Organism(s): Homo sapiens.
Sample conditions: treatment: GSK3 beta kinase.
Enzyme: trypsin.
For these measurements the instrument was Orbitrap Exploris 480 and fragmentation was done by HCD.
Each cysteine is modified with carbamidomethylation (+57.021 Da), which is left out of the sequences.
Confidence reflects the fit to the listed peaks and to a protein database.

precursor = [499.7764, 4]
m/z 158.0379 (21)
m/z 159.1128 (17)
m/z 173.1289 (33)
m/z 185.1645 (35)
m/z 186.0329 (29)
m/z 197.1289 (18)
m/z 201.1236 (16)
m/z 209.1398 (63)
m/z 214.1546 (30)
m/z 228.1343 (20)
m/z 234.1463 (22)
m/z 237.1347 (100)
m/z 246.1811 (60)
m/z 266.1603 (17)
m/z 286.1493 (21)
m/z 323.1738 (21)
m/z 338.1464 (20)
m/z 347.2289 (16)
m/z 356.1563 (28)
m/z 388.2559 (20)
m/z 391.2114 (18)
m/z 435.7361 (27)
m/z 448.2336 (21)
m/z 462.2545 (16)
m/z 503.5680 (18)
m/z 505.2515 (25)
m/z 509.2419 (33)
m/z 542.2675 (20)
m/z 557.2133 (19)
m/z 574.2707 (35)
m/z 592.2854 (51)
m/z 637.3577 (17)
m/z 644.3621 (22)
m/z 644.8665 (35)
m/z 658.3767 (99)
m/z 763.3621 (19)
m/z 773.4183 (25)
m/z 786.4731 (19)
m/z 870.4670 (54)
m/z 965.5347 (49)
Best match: not identified
Precursor neutral mass: 1995.076 Da